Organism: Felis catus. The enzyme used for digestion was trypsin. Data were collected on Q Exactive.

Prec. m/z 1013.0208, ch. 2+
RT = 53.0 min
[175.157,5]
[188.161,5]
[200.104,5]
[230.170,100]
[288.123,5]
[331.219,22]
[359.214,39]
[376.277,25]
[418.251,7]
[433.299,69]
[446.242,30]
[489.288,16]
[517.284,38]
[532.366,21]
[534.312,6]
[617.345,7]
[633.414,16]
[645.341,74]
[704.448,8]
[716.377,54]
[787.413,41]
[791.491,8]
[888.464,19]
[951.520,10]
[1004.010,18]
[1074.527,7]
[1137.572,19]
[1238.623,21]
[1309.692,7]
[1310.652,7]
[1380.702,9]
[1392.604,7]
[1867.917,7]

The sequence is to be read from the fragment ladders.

Precursor m/z = 1013.0208, charge = 2+, neutral mass = 2024.027 Da.

Reading from the C-terminal end, the y series starts at water plus a proton (19.018):
y1 376.277: +357.259 = K(+229.16)
y2 433.299: +57.022 = G
y3 532.366: +99.067 = V
y4 633.414: +101.048 = T
y5 704.448: +71.034 = A
y6 791.491: +87.043 = S
y7 951.520: +160.029 = C(+57.02)
y9 1137.572: +186.052 = a mass that would fit A + D, or E + G
y10 1238.623: +101.051 = T
y12 1380.702: +142.079 = a mass that would fit A + A
Final y -> MH+: 644.33 = an unread stretch

b ions read from the N-terminal end; the starting point is a proton (1.007):
b1 359.214: +358.207 = E with the terminal +229.16
b2 446.242: +87.028 = S
b3 517.284: +71.042 = A
b4 645.341: +128.057 = Q
b5 716.377: +71.036 = A
b6 787.413: +71.036 = A
b7 888.464: +101.051 = T
b 1074.527: +186.063 = a mass that would fit W, or A + D, or E + G

Combined: (tmt)-ESAQAAT(186.063 Da)C(cam)SATVGK(tmt). These steps give only the mass of each gap.

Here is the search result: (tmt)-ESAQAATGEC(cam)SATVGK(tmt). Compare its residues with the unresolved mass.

186.063 Da is GE, whose residues add up to 186.064.
Total: 2024.025 Da calculated, 2024.027 Da from the precursor.

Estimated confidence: confident
Ions assigned: y1 +K(tmt) 376.277 | y2 +G 433.299 | y3 +V 532.366 | y4 +T 633.414 | y5 +A 704.448 | y6 +S 791.491 | y7 +C(cam) 951.520 | y9 +GE 1137.572 | y10 +T 1238.623 | y12 +AA 1380.702 | b1 +(tmt)-E 359.214 | b2 +S 446.242 | b3 +A 517.284 | b4 +Q 645.341 | b5 +A 716.377 | b6 +A 787.413 | b7 +T 888.464 | b9 +GE 1074.527 | a1 331.219 | a2 418.251 | a3 489.288 | a4 617.345 | prec-H2O++ 1004.010 | int AQ 200.104 | whole tag 230.170